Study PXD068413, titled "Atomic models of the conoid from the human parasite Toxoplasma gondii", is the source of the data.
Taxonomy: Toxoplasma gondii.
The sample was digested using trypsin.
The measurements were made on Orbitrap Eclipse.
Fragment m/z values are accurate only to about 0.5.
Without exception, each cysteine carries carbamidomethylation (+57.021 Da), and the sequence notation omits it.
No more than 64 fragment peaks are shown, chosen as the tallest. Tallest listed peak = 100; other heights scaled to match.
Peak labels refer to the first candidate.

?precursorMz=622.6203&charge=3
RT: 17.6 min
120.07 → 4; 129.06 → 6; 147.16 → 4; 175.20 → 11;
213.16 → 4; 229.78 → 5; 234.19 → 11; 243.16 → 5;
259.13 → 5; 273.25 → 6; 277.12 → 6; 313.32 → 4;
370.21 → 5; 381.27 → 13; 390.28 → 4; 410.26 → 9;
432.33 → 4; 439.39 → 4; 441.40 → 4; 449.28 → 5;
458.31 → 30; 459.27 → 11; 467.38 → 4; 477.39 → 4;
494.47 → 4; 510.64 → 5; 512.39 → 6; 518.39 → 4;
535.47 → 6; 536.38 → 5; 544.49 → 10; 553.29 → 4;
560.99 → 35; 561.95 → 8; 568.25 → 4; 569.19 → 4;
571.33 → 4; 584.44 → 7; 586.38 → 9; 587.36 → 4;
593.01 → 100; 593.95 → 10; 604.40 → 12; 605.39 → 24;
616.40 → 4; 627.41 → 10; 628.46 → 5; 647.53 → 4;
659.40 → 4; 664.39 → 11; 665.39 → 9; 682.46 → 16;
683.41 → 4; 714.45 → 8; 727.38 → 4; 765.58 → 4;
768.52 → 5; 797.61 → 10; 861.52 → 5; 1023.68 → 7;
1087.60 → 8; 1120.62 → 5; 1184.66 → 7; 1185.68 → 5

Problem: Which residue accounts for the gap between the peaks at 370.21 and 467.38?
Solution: The interval measures 97.17 and matches proline (P), residue mass 97.05.

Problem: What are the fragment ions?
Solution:
m/z 175.20: y1+ +R
m/z 458.31: y4+ +PAD
m/z 229.78: y4++
m/z 586.38: y5+ +Q
m/z 714.45: y6+ +Q
m/z 861.52: y7+ +M[Oxidation]
m/z 1087.60: y9+ +PE
m/z 544.49: y9++
m/z 1184.66: y10+ +P
m/z 593.01: y10++
m/z 797.61: y14++
m/z 370.21: b5+
m/z 467.38: b6+ +P
m/z 234.19: b6++
m/z 682.46: b8+ +SQ
m/z 390.28: b9++ +P
m/z 449.28: b6-H2O+
m/z 664.39: b8-H2O+
m/z 381.27: b9-H2O++
m/z 459.27: y4+ iso1
m/z 587.36: y5+ iso1
m/z 683.41: b8+ iso1
m/z 1185.68: y10+ iso1

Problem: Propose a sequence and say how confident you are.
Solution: TGGGPPSQPPEM[Oxidation]QQPADR (confidence 99%)